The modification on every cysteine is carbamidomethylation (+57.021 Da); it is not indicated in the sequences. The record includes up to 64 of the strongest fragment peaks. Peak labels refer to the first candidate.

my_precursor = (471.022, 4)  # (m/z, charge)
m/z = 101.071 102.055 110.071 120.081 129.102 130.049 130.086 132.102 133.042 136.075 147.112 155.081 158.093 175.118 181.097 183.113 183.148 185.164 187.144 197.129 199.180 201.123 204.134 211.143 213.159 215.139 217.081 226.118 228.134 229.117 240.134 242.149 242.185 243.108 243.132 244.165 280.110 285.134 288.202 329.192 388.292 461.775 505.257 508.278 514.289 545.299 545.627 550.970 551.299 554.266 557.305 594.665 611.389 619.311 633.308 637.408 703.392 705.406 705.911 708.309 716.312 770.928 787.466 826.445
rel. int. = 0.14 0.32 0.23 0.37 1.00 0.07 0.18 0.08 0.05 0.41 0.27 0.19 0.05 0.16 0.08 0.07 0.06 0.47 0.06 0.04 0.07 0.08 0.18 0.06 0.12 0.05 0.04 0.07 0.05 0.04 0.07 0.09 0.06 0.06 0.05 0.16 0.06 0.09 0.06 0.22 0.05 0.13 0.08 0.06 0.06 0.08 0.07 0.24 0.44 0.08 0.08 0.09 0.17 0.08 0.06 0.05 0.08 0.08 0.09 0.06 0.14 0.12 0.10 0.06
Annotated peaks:
- immonium Q, 101.07
- immonium E, 102.06
- immonium H, 110.07
- y1-H2O, 129.10
- y1-NH3, 130.09
- y1, 147.11
- a2, 185.16
- y2, 204.13
- b2, 213.16
- y13+++, 514.29
- y15+++, 594.67
- y6, 703.39
- y12++, 705.41
- y12++ iso1, 705.91
- y13++, 770.93
- y14-NH3++, 826.45
Best candidate: VIQMAHKEIKEKLEGK, good, 90%
Formula: C83H145N23O24S
Intensity explained: 41%
Cleavages seen: 7 of 15
From protein: A-kinase anchor protein 4 (AKAP4, Q5JQC9)
Stretches of unproven order: A5-K10, E11-E14

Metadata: Source organism: Homo sapiens. Fragmentation used: HCD.